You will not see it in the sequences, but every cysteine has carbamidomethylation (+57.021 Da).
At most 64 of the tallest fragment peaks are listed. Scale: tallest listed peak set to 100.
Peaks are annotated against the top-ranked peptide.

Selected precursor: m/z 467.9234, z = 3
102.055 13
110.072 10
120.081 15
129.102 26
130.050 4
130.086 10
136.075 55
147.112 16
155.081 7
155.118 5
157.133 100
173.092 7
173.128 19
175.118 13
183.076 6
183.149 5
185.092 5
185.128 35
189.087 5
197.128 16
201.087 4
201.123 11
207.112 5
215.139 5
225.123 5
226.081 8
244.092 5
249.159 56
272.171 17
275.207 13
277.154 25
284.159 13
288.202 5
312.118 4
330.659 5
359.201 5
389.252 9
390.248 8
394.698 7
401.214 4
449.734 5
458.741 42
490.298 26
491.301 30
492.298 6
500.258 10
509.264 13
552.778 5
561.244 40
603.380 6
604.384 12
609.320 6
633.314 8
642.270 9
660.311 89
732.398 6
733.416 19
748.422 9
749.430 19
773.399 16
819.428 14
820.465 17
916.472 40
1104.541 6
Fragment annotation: y1-H2O 129.102, y1-NH3 130.086, y1 147.112, a2 157.133, b2 185.128, y2 275.207, int. PSV 284.159, y7-H2O++ 401.214, y8-H2O++ 449.734, y8++ 458.741, y9-H2O++ 500.258, y9++ 509.264, y10++ 552.778, y11++ 609.320, y5 633.314, int. PSVQDD 642.270, y6 732.398, y7 819.428, y8 916.472, y10 1104.541
Ranked matches:
- AILSTPSVQDDKK (very strong, 99%)
PTMs: none | Chemical formula: C60H104N16O22 | Precursor mass error: -2.0 ppm | Intensity explained: 37% | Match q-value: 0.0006

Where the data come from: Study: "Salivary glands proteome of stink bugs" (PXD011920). Salivary glands of four mature females per species dissected, sonicated in extraction buffer, centrifuged; reduced, alkylated, 2D Clean-Up Kit, in-solution trypsin digestion; nanoLC-ESI Q Exactive Plus, positive mode. Experimental condition: material: salivary glands (mature females); extract: soluble protein, trypsin digest. The protease here was trypsin. MS/MS acquired on Q Exactive Plus.